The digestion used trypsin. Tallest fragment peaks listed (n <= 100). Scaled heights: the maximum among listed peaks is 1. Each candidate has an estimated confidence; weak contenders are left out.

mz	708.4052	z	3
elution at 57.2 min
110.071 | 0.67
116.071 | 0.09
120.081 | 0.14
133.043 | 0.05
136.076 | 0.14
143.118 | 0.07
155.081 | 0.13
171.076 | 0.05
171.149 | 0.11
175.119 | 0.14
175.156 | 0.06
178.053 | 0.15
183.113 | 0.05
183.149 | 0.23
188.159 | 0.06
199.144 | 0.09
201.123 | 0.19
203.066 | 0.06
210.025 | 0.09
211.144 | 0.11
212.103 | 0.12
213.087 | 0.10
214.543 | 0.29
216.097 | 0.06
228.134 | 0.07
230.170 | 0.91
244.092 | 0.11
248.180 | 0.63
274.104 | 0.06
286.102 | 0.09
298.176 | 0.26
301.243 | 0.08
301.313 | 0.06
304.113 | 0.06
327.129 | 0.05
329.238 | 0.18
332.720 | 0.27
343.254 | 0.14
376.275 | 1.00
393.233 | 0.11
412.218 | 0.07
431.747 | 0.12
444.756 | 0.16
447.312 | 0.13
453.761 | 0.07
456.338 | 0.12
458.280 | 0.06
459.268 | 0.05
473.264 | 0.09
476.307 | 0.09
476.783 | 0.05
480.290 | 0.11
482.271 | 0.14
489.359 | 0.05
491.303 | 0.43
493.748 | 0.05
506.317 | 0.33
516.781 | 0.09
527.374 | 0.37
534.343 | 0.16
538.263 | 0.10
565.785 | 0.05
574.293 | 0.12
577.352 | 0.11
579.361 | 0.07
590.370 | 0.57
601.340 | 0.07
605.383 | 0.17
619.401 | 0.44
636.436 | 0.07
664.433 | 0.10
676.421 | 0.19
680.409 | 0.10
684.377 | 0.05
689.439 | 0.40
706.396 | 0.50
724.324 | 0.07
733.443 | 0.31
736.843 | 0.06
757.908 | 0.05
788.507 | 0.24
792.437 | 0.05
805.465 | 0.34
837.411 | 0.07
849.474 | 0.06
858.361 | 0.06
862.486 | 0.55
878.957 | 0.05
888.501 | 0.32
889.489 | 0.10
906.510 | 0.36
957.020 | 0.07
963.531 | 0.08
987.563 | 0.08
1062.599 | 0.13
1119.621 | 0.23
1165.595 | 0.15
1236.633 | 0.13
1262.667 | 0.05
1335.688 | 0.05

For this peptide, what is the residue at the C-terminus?
That is lysine (K).

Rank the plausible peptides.
[TMT6plex]-YIINETSDAVVVVDK[TMT6plex] (confident)

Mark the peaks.
376.275 (y1), 491.303 (y2), 590.370 (y3), 689.439 (y4), 788.507 (y5), 393.233 (b1), 506.317 (b2), 619.401 (b3), 733.443 (b4), 862.486 (b5), 963.531 (b6), 1165.595 (b8), 1236.633 (b9), 1335.688 (b10), 274.104 (internal-SDA), 286.102 (internal-TSD-H2O), 304.113 (internal-TSD), 136.076 (Y immonium), 230.170 (intact tag)